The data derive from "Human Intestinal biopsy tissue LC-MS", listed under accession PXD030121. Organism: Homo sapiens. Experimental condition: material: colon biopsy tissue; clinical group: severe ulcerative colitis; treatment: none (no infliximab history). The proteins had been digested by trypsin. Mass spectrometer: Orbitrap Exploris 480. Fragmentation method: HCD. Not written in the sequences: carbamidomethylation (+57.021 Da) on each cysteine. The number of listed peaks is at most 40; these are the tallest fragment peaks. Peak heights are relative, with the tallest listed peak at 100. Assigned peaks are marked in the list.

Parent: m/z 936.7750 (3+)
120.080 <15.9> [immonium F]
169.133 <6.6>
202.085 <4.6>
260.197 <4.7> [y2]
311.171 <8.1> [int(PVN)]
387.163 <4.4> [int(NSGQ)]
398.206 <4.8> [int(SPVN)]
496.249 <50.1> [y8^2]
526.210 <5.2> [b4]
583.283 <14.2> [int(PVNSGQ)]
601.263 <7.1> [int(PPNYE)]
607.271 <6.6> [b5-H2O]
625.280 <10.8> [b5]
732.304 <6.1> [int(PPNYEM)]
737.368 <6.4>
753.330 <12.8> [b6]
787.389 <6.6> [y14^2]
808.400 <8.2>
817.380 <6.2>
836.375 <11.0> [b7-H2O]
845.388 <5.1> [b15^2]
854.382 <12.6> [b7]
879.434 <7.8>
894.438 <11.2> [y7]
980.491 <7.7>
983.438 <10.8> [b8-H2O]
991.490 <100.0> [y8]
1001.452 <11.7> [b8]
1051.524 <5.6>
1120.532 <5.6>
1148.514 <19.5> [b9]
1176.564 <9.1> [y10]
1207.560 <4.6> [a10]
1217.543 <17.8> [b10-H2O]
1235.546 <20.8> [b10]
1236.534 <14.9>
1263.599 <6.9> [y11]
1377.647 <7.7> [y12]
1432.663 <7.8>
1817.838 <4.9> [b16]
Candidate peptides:
  [+42.0106]-MNHTVQTFFSPVNSGQPPNYEMLK (confidence 99%)
Theoretical neutral mass: 2807.3047 Da
Error: -0.6 ppm
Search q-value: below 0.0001